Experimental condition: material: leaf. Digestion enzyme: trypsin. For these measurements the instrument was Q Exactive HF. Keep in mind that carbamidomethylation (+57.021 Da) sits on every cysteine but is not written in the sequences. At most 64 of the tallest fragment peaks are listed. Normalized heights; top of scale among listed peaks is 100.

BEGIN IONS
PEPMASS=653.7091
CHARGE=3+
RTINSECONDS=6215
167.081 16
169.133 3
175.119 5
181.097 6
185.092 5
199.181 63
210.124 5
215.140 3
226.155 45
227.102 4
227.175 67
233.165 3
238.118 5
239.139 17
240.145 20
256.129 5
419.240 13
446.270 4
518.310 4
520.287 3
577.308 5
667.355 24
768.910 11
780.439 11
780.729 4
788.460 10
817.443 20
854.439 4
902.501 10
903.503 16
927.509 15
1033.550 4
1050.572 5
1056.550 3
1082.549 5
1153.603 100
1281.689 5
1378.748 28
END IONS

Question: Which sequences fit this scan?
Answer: LLVPSAPKPEFIFTPFR
Confidence in the match: 99%
Not ruled out: nothing close

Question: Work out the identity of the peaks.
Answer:
175.119,y1
419.240,y3
210.124,y3++
520.287,y4
667.355,y5
780.439,y6
927.509,y7
1056.550,y8
1153.603,y9
577.308,y9++
1281.689,y10
1378.748,y11
768.910,y13++
817.443,y14++
227.175,b2
199.181,a2
167.081,int PS-H2O
185.092,int PS
226.155,int PK
227.102,int PE
238.118,int PSA-H2O
256.129,int PSA

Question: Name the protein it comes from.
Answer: Reticuline oxidase-like protein (KK1_028582, A0A151S4B8), residues 69 to 85.

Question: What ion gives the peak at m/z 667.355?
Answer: The peak at m/z 667.355 is assigned to y5, which represents the last 5 residues (FTPFR), charge 1+.